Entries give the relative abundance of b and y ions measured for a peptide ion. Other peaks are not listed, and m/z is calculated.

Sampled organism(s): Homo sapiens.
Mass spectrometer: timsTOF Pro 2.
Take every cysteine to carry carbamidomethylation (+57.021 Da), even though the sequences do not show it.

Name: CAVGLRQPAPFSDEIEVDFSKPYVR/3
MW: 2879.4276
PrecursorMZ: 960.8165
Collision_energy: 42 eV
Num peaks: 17
331.143 910 b3
477.253 910 b9++
534.303 328 y4
555.801 999 y9++
620.322 164 y10++
642.830 432 b12++
657.350 194 b6
662.398 507 y5
749.430 954 y6
821.406 567 b15++
885.928 149 b16++
953.499 477 b9
964.475 716 y16++
1011.526 224 y8
1110.594 194 y9
1190.600 403 y20++
1399.679 149 b13

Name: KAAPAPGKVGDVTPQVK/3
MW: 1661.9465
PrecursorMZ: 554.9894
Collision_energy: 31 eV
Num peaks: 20
374.240 410 y3
439.266 428 b5
471.293 892 y4
496.780 839 b11++
535.814 589 y10++
546.314 981 b12++
564.325 642 y11++
572.340 892 y5
593.341 803 b7
596.838 714 b13++
612.851 696 y12++
671.409 214 y6
696.896 714 y14++
786.436 910 y7
843.457 999 y8
942.525 178 y9
992.552 178 b11
1070.620 767 y10
1127.642 892 y11
1224.695 357 y12

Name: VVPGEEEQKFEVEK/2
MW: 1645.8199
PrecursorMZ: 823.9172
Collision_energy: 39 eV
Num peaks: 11
276.155 505 y2
375.224 855 y3
482.261 277 b5
504.266 518 y4
651.335 144 y5
779.430 132 y6
907.488 662 y7
1036.531 999 y8
1165.573 253 y9
1351.638 313 y11
1448.690 927 y12

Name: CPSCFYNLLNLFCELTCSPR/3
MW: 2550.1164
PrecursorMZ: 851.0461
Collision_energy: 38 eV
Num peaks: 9
359.204 999 y3
511.723 562 y8++
519.234 343 y4
620.282 765 y5
733.366 733 y6
929.328 656 b7
1155.496 156 b9
1169.508 936 y9
1396.635 578 y11

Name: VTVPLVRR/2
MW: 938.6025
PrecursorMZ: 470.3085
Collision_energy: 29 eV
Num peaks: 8
331.220 614 y2
430.288 699 y3
510.329 357 b5
543.373 999 y4
640.425 999 y5
739.494 457 y6
765.498 414 b7
840.541 143 y7

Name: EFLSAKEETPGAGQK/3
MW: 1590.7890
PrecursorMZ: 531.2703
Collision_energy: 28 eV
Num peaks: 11
277.118 683 b2
332.193 126 y3
403.208 253 b7++
460.251 379 y5
522.770 544 y10++
557.304 999 y6
558.288 278 y11++
566.780 506 b10++
658.346 860 y13++
658.352 278 y7
916.437 303 y9

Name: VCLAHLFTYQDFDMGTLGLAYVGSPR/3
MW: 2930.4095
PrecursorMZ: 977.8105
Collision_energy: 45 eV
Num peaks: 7
617.308 222 b10++
674.821 644 b11++
749.394 466 y7
862.478 222 y8
919.500 999 y9
1133.631 466 y11
1190.653 821 y12

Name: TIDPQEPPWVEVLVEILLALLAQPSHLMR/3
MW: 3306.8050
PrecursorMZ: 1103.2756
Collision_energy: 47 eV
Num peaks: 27
215.139 185 b2
306.159 257 y2
330.166 364 b3
419.243 392 y3
427.219 285 b4
526.787 342 y9++
555.277 364 b5
556.302 500 y4
583.329 435 y10++
643.334 71 y5
684.320 642 b6
731.932 300 y13++
740.387 999 y6
868.446 86 y7
939.483 564 y8
1052.567 185 y9
1163.573 71 b10
1165.651 457 y10
1236.688 71 y11
1264.227 143 y22++
1312.753 799 y23++
1349.772 164 y12
1377.275 285 y24++
1441.304 285 y25++
1462.856 207 y13
1489.830 71 y26++
1547.344 86 y27++